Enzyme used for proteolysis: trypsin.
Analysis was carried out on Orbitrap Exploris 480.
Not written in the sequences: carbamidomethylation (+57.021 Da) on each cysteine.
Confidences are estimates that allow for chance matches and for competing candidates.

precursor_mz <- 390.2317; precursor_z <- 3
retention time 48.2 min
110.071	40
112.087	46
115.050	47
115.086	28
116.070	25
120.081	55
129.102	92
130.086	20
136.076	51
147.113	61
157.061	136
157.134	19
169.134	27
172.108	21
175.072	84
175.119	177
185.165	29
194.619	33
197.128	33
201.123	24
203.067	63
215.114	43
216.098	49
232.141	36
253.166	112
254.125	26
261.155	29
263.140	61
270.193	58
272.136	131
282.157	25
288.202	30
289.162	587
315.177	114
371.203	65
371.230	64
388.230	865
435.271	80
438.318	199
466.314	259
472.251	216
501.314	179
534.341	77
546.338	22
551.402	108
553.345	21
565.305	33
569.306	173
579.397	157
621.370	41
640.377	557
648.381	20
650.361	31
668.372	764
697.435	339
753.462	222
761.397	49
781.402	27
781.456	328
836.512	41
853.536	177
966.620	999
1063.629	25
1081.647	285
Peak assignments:
112.087 → imm R-17
115.050 → internal GG
169.134 → internal PV-28
175.072 → a2
175.119 → y1
194.619 → y4(2+)
197.128 → internal PV
203.067 → b2
215.114 → y2-17
232.141 → y2
270.193 → internal IR
272.136 → y3-17
289.162 → y3
371.203 → y4-17
388.230 → y4
466.314 → internal IRPV
472.251 → b4
501.314 → y5
569.306 → b5
640.377 → a6
650.361 → b6-18
668.372 → b6
697.435 → y7
753.462 → a7
781.456 → b7
836.512 → y8-17
853.536 → y8
966.620 → y9
1063.629 → y10-18
1081.647 → y10
Match: SDIRPVIVGGR
Certainty: 99%
Modified residues: none
Error: +0.7 ppm
Bond coverage: 10 of 10
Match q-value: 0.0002
Termini: one end was not made by the enzyme
Order not shown by the fragments: none